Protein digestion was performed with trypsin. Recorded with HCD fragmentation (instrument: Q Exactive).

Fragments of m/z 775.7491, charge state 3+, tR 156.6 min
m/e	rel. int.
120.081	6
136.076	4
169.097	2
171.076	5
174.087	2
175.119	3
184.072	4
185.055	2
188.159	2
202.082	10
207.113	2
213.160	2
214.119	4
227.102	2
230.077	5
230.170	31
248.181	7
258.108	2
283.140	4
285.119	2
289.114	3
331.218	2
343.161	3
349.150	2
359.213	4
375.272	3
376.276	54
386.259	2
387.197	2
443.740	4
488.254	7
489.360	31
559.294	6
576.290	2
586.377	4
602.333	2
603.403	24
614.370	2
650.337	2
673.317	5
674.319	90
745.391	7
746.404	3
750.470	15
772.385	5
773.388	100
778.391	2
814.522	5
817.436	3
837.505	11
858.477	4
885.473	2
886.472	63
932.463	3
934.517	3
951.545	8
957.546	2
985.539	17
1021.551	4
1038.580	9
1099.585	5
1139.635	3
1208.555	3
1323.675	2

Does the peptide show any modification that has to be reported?
Yes, the following: a TMT 6/10/11-plex tag on the N-terminus and a TMT 6/10/11-plex tag on K17.

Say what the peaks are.
- 773.39: b5+
- 674.32: b4+
- 886.47: b6+
- 376.28: y1+
- 489.36: y2+
- 230.17: whole tag
- 603.40: y3+
- 985.54: b7+
- 750.47: y4+
- 837.51: y5+
- 202.08: NS internal
- 1038.58: y7+
- 951.55: y6+
- 488.25: b2+
- 745.39: a5+
- 120.08: F immonium
- 559.29: b3+
- 1099.59: b8+
- 1021.55: y7-NH3+
- 214.12: VN internal
- 858.48: a6+
- 586.38: y3-NH3+
- 359.21: b1+
- 184.07: NS-H2O internal
- 1139.64: y8+
- 289.11: SNS internal
- 934.52: y6-NH3+
- 957.55: a7+
- 1323.68: y10-NH3+
- 331.22: a1+
- 349.15: NSF internal
- 213.16: VI internal
- 174.09: NS-CO internal

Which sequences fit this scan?
[TMT6plex]-EEADVIVNSTSNSFNLK[TMT6plex]
Match confidence: 99%
Competing matches: none in contention

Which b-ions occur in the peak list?
b1, b2, b3, b4, b5, b6, b7 and b8.

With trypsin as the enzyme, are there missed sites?
No, none.